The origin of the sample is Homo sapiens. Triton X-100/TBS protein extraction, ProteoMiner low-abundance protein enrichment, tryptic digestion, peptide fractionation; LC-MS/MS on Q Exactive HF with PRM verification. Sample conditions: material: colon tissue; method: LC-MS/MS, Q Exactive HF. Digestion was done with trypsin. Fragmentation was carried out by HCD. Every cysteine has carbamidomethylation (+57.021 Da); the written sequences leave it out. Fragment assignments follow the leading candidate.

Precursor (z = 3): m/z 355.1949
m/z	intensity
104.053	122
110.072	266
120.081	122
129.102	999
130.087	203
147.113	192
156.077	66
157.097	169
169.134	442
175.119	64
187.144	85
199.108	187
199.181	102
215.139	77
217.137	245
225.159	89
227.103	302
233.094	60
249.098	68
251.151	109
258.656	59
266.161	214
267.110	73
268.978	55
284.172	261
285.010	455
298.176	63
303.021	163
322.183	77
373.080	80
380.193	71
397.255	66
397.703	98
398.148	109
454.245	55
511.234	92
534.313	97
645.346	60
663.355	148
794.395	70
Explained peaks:
- 147.113: y1 +K
- 284.172: y2 +H
- 397.255: y3 +I
- 534.313: y4 +H
- 663.355: y5 +E
- 794.395: y6 +M
- 397.703: y6 2+
- 454.245: y7 2+ +L
- 157.097: b1 +(carb)-I
- 130.087: y1-NH3
- 266.161: y2-H2O
- 645.346: y5-H2O
- 129.102: a1
- 249.098: internal-EH-H2O
- 251.151: internal-HI
- 267.110: internal-EH
- 380.193: internal-EHI
- 398.148: internal-MEH
- 511.234: internal-LMEH
- 104.053: Imm-M
- 110.072: Imm-H
Rank 1: (carb)-ILMEHIHK - very high, 99%
PTMs: carbamylation on the N-terminus; Formula: C47H78N14O12S; Error: -1.5 ppm; Matched intensity: 56%; Protein match: Large ribosomal subunit protein eL19 (RPL19, P84098); Precursor neutral mass: 1062.563 Da